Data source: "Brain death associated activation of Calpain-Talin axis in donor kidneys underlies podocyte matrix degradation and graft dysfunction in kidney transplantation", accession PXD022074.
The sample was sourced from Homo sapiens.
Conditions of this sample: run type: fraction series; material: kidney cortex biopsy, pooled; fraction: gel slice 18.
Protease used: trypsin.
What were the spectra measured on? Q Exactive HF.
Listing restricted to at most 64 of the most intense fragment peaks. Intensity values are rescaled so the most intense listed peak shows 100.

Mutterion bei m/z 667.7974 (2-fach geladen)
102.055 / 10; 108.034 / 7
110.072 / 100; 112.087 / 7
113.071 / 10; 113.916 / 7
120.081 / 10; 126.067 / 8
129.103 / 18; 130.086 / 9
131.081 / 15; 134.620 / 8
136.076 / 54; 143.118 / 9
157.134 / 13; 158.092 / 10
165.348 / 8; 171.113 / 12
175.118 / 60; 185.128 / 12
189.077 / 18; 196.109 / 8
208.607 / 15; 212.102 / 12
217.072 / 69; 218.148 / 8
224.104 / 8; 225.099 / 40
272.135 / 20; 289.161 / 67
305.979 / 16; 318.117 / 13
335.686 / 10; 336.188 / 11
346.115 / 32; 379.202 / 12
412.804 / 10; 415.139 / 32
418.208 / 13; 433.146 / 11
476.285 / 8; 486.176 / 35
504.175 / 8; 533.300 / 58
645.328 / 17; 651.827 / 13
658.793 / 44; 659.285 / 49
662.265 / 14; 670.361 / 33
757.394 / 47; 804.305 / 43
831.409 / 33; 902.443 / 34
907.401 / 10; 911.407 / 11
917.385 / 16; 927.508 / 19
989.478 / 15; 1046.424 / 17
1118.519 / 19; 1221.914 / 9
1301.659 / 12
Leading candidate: no peptide assigned